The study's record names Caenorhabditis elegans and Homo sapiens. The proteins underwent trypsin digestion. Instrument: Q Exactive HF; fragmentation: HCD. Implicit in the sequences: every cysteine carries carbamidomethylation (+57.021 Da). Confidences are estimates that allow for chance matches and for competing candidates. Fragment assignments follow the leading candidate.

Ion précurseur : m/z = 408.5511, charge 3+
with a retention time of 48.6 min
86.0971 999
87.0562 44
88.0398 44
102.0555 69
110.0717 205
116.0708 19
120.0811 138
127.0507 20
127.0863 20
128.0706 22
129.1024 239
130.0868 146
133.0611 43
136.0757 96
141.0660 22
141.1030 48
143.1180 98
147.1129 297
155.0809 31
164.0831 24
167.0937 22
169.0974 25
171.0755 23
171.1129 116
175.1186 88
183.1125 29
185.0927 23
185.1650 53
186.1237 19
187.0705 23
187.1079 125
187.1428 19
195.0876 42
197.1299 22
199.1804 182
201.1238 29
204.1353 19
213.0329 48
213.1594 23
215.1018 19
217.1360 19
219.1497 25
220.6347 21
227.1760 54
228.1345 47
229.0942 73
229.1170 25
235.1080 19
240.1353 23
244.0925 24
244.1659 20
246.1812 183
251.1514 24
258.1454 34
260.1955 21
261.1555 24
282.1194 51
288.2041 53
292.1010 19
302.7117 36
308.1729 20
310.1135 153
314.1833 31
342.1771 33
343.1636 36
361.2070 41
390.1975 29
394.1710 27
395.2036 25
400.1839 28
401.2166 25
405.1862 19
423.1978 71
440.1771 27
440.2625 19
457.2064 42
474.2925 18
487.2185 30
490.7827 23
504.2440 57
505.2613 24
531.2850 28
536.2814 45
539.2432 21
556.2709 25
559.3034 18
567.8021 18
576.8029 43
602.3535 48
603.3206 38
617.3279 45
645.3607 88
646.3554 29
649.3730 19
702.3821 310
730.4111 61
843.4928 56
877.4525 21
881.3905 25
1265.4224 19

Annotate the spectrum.
147.11	y1
390.20	y3
504.24	y4
617.33	y5
730.41	y6
843.49	y7
490.78	y8^2
576.80	y10^2
187.07	b2
244.09	b3
129.10	y1-H2O
130.09	y1-NH3
258.15	y2-H2O
487.22	y4-NH3
567.80	y10-H2O^2
308.17	internal GHL
310.11	internal N(deam)GH
342.18	internal LNN
423.20	internal N(deam)GHL
86.10	immonium L/I
87.06	immonium N
102.06	immonium E
110.07	immonium H

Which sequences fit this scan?
1. AN(deam)GHLLLNNEK (high, 99%)

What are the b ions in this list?
b2 and b3.

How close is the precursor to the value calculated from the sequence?
Taking 408.5508 as the calculated m/z, the error equals +0.7 ppm.

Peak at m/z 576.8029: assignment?
The ion y10^2 accounts for m/z 576.8029: the last 10 residues (NGHLLLNNEK), charge 2+.

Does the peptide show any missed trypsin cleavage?
Missed cleavages: none.